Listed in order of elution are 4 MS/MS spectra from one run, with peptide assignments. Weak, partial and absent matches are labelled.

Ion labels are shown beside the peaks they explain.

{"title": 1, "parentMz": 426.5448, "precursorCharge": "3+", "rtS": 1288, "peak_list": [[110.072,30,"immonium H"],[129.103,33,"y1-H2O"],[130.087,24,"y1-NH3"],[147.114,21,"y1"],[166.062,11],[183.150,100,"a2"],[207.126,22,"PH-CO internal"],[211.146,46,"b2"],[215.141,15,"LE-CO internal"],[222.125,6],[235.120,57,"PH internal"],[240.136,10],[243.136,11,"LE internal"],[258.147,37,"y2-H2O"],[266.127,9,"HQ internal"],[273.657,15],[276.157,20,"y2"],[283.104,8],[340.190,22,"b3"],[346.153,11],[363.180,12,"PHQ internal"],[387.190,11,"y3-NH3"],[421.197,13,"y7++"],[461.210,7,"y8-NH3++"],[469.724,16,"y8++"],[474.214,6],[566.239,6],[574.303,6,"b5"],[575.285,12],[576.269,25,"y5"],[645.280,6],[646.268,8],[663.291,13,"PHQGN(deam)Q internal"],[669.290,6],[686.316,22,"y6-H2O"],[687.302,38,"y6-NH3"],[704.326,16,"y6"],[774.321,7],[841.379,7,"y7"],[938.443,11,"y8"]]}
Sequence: PLEPHQGN(deam)QEK
Confidence in the match: 50%
Other contenders: PLEPHQGNQ(deam)EK (40%)

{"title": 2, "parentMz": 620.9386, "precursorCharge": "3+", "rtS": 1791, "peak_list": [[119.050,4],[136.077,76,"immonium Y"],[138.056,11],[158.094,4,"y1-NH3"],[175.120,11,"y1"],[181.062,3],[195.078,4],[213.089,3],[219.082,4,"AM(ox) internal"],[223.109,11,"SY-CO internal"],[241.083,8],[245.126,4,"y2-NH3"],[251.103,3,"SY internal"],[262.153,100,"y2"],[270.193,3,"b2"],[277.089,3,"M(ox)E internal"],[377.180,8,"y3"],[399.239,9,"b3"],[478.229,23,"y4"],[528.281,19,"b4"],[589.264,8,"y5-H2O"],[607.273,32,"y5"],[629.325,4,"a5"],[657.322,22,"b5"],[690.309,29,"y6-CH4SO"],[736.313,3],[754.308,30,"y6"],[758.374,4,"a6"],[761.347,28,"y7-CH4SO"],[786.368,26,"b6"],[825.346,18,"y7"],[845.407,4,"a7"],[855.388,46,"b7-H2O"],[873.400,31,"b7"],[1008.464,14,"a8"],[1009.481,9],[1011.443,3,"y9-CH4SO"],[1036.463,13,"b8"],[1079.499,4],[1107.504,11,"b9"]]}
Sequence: RLEEEESYAM(ox)ETDSR
Confidence in the match: 99%

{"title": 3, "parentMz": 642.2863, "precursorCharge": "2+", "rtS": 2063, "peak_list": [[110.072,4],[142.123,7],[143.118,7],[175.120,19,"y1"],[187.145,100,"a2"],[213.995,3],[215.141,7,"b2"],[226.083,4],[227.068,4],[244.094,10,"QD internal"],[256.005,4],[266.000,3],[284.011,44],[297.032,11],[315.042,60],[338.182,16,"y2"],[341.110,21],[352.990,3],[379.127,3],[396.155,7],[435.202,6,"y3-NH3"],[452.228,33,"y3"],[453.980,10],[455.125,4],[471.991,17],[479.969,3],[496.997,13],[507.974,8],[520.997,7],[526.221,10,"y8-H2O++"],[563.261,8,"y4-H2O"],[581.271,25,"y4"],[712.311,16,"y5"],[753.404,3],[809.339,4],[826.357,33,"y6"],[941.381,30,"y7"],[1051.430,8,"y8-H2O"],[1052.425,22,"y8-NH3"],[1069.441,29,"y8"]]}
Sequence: TIQDNMENYR
Confidence in the match: 90%

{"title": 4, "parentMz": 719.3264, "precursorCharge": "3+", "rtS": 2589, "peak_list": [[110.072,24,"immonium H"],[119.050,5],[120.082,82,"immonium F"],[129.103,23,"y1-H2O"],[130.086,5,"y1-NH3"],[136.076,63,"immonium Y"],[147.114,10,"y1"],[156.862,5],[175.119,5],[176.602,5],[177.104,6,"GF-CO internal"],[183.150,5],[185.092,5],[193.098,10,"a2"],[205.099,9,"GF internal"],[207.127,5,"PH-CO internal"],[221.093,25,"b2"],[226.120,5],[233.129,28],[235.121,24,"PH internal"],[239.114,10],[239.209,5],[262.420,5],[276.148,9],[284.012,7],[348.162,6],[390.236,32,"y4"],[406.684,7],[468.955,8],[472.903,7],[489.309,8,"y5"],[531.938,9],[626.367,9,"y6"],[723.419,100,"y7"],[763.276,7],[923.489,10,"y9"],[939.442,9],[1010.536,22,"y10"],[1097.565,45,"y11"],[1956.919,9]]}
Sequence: YGFGSGDDPYSSAEPHVSGVK
Confidence in the match: 90%

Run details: Taxonomy: Homo sapiens. The fragmentation method was HCD.